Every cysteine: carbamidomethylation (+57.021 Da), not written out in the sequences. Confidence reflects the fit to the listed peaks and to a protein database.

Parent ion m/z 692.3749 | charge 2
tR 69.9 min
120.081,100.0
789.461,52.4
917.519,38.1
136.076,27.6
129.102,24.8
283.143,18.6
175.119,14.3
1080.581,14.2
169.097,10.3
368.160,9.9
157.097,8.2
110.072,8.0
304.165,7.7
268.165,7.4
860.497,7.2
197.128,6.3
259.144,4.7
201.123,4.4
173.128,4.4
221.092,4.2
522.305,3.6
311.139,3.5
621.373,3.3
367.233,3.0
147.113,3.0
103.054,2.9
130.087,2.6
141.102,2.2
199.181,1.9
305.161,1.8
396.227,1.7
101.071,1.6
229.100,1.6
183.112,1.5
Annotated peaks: 120.08 [immonium F] | 129.10 [a2] | 136.08 [immonium Y] | 141.10 [AP-CO internal] | 157.10 [b2] | 169.10 [AP internal] | 173.13 [VT-CO internal] | 175.12 [y1] | 183.11 [VT-H2O internal] | 201.12 [VT internal] | 221.09 [YG internal] | 268.17 [PAV internal] | 283.14 [FY-CO internal] | 304.17 [b3] | 305.16 [y2-NH3] | 311.14 [FY internal] | 367.23 [PAVV internal] | 368.16 [FYG internal] | 522.31 [y4] | 621.37 [y5] | 789.46 [y7] | 860.50 [y8] | 917.52 [y9] | 1080.58 [y10]
Plausible peptides:
#1 GVFYGAPAVVTFR [99%]
PTMs: none | Monoisotopic mass: 1382.7347 Da | Mass error: +0.4 ppm | Intensity explained: 92% | Bonds covered: 8 of 12

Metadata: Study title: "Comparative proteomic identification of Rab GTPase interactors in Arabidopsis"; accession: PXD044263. Species sampled: Arabidopsis thaliana. Proteins were cut into peptides with trypsin. Analysis was carried out on Q Exactive.